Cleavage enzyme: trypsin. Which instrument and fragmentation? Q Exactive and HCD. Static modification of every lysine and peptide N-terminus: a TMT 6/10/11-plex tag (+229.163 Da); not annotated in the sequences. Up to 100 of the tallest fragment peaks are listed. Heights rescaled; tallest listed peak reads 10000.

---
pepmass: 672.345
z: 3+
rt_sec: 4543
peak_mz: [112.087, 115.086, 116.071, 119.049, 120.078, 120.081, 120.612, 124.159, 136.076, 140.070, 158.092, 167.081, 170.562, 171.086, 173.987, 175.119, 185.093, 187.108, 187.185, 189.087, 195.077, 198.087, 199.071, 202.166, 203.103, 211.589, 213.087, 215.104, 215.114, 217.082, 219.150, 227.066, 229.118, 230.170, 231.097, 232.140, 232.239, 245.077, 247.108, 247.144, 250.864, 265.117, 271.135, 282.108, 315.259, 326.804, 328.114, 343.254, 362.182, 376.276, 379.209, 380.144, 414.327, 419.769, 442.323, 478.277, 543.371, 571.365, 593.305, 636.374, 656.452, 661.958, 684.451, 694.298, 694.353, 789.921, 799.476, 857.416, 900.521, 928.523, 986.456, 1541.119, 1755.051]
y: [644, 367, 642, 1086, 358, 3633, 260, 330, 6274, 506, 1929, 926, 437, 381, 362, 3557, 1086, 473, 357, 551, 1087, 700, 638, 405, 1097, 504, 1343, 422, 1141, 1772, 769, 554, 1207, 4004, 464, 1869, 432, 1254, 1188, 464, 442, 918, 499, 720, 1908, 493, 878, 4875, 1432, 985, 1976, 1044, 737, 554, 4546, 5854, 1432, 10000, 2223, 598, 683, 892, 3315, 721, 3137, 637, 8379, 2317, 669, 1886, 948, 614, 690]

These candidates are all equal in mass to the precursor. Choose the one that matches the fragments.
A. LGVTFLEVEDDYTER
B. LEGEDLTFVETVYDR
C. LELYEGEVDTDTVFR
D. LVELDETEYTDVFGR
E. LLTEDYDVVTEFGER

Best fit: D

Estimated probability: 99%
Peaks accounted for:
immonium R-NH3	112.087
immonium F	120.081
immonium Y	136.076
y1-NH3	158.092
y1	175.119
internal DV-CO	187.108
internal TD-CO	189.087
internal TD-H2O	199.071
internal ET-CO	203.103
internal ET-H2O	213.087
internal DV	215.104
y2-NH3	215.114
internal TD	217.082
internal VF-CO	219.150
internal DE-H2O	227.066
internal VE	229.118
intact tag	230.170
internal ET	231.097
y2	232.140
internal DE	245.077
internal YT-H2O	247.108
internal VF	247.144
internal YT	265.117
a1	315.259
b1	343.254
y3-NH3	362.182
y3	379.209
internal YTD	380.144
a2	414.327
b2	442.323
y4	478.277
a3	543.371
b3	571.365
y5	593.305
a4	656.452
b4	684.451
y6	694.353
b5	799.476
y7	857.416
a6	900.521
b6	928.523
y8	986.456